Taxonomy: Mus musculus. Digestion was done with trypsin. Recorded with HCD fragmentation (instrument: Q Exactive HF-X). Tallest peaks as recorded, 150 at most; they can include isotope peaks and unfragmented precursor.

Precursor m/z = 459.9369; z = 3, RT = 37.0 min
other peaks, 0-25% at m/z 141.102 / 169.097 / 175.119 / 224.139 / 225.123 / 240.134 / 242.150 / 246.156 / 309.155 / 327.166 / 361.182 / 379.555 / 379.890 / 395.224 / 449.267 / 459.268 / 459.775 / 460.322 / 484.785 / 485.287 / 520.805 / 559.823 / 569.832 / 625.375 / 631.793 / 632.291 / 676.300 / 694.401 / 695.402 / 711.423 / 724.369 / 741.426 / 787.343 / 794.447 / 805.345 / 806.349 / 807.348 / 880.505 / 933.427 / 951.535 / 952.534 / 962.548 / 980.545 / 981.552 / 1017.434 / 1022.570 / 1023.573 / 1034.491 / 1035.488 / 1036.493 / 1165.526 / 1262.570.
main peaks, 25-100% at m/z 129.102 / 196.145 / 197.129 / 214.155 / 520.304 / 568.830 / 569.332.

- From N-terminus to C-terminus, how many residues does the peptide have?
  Number of residues: 13.

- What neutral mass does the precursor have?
  The neutral mass is 1376.789 Da, from (m/z − 1.00728) × 3.

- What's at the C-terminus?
  R = arginine.

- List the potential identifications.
  QLPAASVPRPVSR
Probability: 99%
Other candidates: nothing close

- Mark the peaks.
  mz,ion
175.12,y1+
711.42,y6+
449.27,y8++
484.79,y9++
520.30,y10++
568.83,y11++
379.56,y11+++
625.38,y12++
242.15,b2+
694.40,y6-NH3+
880.51,y8-NH3+
951.54,y9-NH3+
1022.57,y10-NH3+
559.82,y11-H2O++
224.14,b2-H2O+
225.12,b2-NH3+
214.16,a2+
141.10,internal-PA-CO
169.10,internal-PA
197.13,internal-VP
240.13,internal-PAA
327.17,internal-PAAS
379.89,y11+++ isotope
485.29,y9++ isotope
520.81,y10++ isotope
569.33,y11++ isotope
569.83,y11++ 2nd isotope
695.40,y6-NH3+ isotope
952.53,y9-NH3+ isotope
1023.57,y10-NH3+ isotope
Another precursor seems to contribute: IQAMKPMTKEEWDAR (4+, m/z 459.23): y2+ 246.16, y3+ 361.18, y6+ 805.35, y8+ 1034.49, y9+ 1165.53